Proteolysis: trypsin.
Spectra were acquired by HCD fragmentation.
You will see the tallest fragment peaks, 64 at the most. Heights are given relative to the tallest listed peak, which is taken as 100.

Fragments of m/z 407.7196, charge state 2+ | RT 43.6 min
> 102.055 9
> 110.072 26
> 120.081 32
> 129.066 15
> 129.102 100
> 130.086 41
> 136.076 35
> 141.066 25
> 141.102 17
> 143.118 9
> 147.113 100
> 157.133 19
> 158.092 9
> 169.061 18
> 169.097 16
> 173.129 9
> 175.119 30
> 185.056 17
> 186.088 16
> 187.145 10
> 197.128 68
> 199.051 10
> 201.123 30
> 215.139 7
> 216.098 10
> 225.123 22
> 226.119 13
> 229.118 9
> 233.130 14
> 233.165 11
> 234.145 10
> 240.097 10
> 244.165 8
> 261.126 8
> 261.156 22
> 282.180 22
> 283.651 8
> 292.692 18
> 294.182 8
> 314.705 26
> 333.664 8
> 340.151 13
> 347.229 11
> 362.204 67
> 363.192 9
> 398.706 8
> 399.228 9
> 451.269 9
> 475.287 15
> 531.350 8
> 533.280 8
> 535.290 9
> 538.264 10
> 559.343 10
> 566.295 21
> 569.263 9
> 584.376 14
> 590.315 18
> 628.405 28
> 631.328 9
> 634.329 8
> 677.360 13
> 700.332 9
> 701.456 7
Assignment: [Gln->pyro-Glu]-QIDQLSK
How sure: very strong
Chemical formula: C35H59N9O13
Theoretical neutral mass: 813.4232 Da
Mass error: +1.7 ppm
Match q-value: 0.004
Protein's organism: Homo sapiens
Neutral mass: 813.425 Da
Residues whose order the peaks leave open: Q1-I2
Fragment ions: 147.113: y_1+ +K; 234.145: y_2+ +S; 347.229: y_3+ +L; 475.287: y_4+ +Q; 590.315: y_5+ +D; 225.123: b_2+ +[Gln->pyro-Glu]-QI; 340.151: b_3+ +D; 129.102: y_1-H2O+; 130.086: y_1-NH3+; 197.128: a_2+